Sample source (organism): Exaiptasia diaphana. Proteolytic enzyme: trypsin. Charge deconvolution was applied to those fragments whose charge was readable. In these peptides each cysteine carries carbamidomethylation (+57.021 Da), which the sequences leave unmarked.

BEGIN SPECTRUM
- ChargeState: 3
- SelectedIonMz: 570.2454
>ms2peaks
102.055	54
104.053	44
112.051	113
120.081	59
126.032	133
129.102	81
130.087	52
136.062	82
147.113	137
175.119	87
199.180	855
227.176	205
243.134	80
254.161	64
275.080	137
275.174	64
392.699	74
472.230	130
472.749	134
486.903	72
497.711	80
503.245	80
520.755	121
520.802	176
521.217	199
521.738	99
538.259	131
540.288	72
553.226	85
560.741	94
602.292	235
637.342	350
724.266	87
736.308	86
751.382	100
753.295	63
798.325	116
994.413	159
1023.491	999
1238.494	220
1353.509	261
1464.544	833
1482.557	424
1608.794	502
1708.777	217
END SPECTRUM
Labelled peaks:
147.113  y(1) +K
275.174  y(3) +GA
540.288  y(5) +HQ
637.342  y(6) +P
751.382  y(7) +N
994.413  y(8) +Y(+79.97)
497.711  y(8)++
1238.494  y(10) +DE
1353.509  y(11) +D
1482.557  y(12) +E
798.325  y(13)++ +I
227.176  b(2) +LI
129.102  y(1)-H2O
130.087  y(1)-NH3
553.226  y(9)-H2O++
1464.544  y(12)-H2O
199.180  a(2)
243.134  internal IE
102.055  E immonium
Call: LIEDDEY(+79.97)NPHQGAK
P(correct): 0.99
Formula: C70H106N19O29P | Monoisotopic mass: 1707.7141 Da | Intensity explained: 50% | Cleavages seen: 10 of 13 | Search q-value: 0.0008 | Protein match: Tyrosine-protein kinase (A0A913YB25) | Location: 907-920 | Neutral mass: 1707.714 Da | Order not shown by the fragments: D5-E6, H10-Q11, G12-A13